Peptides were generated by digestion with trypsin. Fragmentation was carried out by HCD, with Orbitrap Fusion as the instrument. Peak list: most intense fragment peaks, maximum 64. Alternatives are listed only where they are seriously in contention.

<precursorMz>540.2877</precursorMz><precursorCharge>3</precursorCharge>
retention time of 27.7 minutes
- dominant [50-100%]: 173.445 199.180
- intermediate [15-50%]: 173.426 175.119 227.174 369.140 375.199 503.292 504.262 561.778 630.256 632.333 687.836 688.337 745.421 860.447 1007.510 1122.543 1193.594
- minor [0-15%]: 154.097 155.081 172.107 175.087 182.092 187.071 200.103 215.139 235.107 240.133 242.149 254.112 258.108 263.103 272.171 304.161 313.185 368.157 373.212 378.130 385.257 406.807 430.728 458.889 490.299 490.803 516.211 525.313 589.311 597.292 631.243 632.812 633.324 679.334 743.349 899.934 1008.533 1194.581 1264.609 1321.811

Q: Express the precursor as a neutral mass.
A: The expression (m/z − 1.00728) × 3 evaluates to 1617.841 Da.

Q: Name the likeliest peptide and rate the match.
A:
1. LIQAADFDIEKAER | 99%

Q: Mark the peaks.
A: y1 (175.119) | y2 (304.161) | y3 (375.199) | y4 (503.292) | y5 (632.333) | y6 (745.421) | y6^2+ (373.212) | y7 (860.447) | y7^2+ (430.728) | y8 (1007.510) | y8^2+ (504.262) | y9 (1122.543) | y9^2+ (561.778) | y10 (1193.594) | y10^2+ (597.292) | y11 (1264.609) | y11^2+ (632.812) | b2 (227.174) | y12-H2O^2+ (687.836) | y12-NH3^2+ (688.337) | a2 (199.180) | int QA-CO (172.107) | int AD (187.071) | int QA (200.103) | int DF-CO (235.107) | int IQ (242.149) | int AAD (258.108) | int DF (263.103) | int IQA (313.185) | int DFD (378.130)